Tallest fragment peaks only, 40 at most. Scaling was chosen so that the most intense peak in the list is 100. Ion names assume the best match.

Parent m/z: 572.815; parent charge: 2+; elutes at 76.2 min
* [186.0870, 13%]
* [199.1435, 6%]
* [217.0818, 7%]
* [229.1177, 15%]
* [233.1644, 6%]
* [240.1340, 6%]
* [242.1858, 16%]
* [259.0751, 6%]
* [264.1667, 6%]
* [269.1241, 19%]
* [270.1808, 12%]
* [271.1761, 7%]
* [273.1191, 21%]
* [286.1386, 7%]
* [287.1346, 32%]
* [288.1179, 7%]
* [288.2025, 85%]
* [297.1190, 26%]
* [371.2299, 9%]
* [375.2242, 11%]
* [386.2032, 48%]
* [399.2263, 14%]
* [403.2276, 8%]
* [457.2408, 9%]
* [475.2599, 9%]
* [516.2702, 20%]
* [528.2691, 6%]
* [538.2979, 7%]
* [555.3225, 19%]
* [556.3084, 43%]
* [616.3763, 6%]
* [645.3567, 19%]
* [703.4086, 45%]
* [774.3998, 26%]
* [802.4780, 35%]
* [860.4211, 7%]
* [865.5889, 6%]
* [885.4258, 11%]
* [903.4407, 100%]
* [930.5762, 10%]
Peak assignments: 288.2025 is y2, 403.2276 is y3, 645.3567 is y5, 774.3998 is y6, 903.4407 is y7, 516.2702 is y8(2+), 242.1858 is b2, 371.2299 is b3, 271.1761 is y2-NH3, 386.2032 is y3-NH3, 885.4258 is y7-H2O, 229.1177 is int(DL)
Best candidate: LKEELEDLR
Probability correct: 99%
PTMs: none
Formula: C49H85N13O18
Monoisotopic mass: 1143.6136 Da
Intensity explained: 47%
Bond coverage: 6 of 8
Source protein: Probable chaperone protein ClpB 1 (clpB1, Q8KG79)
Protein positions: 44-52

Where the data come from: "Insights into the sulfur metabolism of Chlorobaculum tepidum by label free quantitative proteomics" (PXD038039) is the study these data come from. The sample was taken from Chlorobaculum tepidum TLS. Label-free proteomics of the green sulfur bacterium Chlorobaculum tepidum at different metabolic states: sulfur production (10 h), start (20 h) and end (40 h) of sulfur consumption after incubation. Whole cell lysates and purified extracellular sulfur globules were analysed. Conditions of this sample: material: whole cell lysate; time: 40 hours post incubation. Digestion: trypsin. Dissociation method: HCD.